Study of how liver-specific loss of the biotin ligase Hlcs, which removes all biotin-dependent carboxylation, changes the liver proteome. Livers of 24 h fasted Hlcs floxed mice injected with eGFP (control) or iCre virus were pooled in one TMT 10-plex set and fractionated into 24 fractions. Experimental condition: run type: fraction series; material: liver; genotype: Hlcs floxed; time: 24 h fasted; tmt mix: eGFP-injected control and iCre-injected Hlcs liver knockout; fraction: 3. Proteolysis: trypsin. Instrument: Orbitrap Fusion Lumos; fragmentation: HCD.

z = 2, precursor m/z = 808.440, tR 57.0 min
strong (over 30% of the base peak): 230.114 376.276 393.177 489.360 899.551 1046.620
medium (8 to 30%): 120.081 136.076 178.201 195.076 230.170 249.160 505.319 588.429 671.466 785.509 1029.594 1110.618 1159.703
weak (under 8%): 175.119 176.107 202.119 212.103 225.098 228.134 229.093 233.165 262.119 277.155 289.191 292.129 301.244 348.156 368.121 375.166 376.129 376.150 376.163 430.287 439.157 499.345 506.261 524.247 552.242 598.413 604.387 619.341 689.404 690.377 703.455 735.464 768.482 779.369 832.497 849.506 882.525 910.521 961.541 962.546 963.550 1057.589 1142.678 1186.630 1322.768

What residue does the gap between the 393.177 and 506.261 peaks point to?
The spacing comes out at 113.084. That corresponds to leucine or isoleucine (L/I), residue mass 113.084.

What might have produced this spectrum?
TQYIFNNM[+15.9949]VLK[+229.1629]
Certainty: 99%

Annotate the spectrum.
376.276 is y1; 489.360 is y2; 588.429 is y3; 735.464 is y4; 849.506 is y5; 963.550 is y6; 1110.618 is y7; 230.114 is b2; 393.177 is b3; 506.261 is b4; 671.466 is y4-CH4SO; 785.509 is y5-CH4SO; 899.551 is y6-CH4SO; 1046.620 is y7-CH4SO; 1159.703 is y8-CH4SO; 1322.768 is y9-CH4SO; 212.103 is b2-H2O; 375.166 is b3-H2O; 376.150 is b3-NH3; 202.119 is a2; 229.093 is internal-NN; 249.160 is internal-YI-CO; 262.119 is internal-FN; 277.155 is internal-YI; 292.129 is internal-QY; 376.129 is internal-NNM[+15.9949]; 376.163 is internal-FNN; 120.081 is imm. F; 136.076 is imm. Y; 230.170 is cleaved tag

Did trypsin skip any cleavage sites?
No missed sites.

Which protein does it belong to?
Alpha-mannosidase 2 (Man2a1, P27046), residues 191 to 201.

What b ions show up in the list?
b2, b3 and b4.